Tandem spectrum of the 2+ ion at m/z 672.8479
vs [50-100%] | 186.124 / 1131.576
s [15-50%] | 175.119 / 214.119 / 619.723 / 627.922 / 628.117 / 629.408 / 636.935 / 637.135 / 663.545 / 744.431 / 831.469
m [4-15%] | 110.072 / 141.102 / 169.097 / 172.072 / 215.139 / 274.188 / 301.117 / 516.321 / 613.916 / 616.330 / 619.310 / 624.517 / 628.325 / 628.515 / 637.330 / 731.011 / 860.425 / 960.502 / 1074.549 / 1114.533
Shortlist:
#1 NVGNESDIK[GG]VR, 99%
Calculated mass: 1343.6793 Da
Mass error: +1.4 ppm
Intensity explained: 63%
Source protein: 2-5A-dependent ribonuclease (Rnasel, Q05921)
Residues: 596-606
Species: Mus musculus
Observed mass: 1343.681 Da
Fragment ions: a2 at 186.124; y9 at 1131.576; y6 at 831.469; b2 at 214.119; y1 at 175.119; y4 at 629.408; y5 at 744.431; y7 at 960.502; y2 at 274.188; y8 at 1074.549; y3 at 516.321; y9-NH3 at 1114.533; int. GN at 172.072

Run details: The origin of the sample is Mus musculus. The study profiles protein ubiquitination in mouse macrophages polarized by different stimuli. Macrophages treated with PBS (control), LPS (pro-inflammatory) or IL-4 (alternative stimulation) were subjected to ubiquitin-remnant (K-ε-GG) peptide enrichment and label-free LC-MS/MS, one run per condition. The protein sample was treated with trypsin for digestion. Recorded with HCD fragmentation (instrument: Q Exactive).